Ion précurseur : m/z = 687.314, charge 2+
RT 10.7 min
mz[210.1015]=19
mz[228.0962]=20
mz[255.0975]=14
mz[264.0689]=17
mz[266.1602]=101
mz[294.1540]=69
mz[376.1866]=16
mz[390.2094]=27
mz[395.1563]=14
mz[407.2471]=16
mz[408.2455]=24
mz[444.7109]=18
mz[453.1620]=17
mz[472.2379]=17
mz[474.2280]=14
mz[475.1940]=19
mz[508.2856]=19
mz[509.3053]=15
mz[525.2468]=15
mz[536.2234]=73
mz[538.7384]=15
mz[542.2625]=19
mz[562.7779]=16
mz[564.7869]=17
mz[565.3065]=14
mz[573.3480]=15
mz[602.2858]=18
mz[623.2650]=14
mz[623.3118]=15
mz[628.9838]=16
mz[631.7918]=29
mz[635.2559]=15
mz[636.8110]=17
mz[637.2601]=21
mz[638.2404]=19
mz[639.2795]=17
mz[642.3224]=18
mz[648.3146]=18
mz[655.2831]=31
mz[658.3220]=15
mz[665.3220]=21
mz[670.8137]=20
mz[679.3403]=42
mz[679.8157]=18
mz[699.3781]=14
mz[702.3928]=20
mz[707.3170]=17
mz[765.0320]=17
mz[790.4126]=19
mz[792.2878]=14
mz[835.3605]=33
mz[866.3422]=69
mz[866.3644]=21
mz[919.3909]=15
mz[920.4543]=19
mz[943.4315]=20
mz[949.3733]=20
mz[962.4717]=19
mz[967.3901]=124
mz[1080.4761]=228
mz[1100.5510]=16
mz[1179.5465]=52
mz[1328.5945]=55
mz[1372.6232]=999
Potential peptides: {"[Carbamidomethyl]-HVLTGSADNSC[Carbamidomethyl]R": "tentative, 50%", "H[Carbamidomethyl]VLTGSADNSC[Carbamidomethyl]R": "tentative, 40%"}
The peaks do not settle the modification site.
Taxon: Mus musculus
What each peak is (first sequence):
  266.16 a2
  294.15 b2
  407.25 b3
  475.19 y9-H2O²⁺
  508.29 b4
  536.22 y4
  565.31 b5
  792.29 y7-NH3
  866.34 y8
  949.37 y9-H2O
  967.39 y9
  1080.48 y10
  1179.55 y11

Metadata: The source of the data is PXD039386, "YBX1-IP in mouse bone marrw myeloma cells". The sample derives from Mus musculus. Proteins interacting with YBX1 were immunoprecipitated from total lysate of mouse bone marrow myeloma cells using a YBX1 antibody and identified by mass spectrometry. The sample: material: bone marrow myeloma cells; treatment: immunoprecipitation with anti-YBX1 antibody; extract: YBX1 immunoprecipitate, in-gel trypsin digest. enzyme=trypsin. Recorded with CID fragmentation (instrument: Q Exactive HF).